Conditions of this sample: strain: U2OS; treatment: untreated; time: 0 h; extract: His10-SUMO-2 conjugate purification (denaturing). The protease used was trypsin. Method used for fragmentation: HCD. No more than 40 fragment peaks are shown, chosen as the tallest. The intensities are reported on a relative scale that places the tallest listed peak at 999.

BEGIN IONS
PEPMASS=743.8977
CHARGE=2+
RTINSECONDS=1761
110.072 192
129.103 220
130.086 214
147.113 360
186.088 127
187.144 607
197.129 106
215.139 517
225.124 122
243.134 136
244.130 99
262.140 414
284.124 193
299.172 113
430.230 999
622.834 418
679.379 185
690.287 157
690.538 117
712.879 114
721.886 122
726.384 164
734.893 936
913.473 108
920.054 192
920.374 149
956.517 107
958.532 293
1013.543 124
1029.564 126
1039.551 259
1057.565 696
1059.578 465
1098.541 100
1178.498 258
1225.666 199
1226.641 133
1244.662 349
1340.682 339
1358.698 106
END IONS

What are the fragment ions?
129.103 = y1-H2O, 130.086 = y1-NH3, 147.113 = y1, 186.088 = int(GQ), 215.139 = a2, 225.124 = b2-H2O, 243.134 = b2, 244.130 = y2-H2O, 262.140 = y2, 284.124 = int(PAD), 299.172 = int(LGQ), 430.230 = y4, 622.834 = y12++, 679.379 = y13++, 734.893 = precursor-H2O++, 956.517 = b9, 958.532 = y9, 1029.564 = a10, 1039.551 = b10-H2O, 1057.565 = b10, 1059.578 = y10, 1226.641 = y12-H2O, 1244.662 = y12, 1340.682 = b13

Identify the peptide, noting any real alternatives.
ELGQTGTRLTPADK (99%)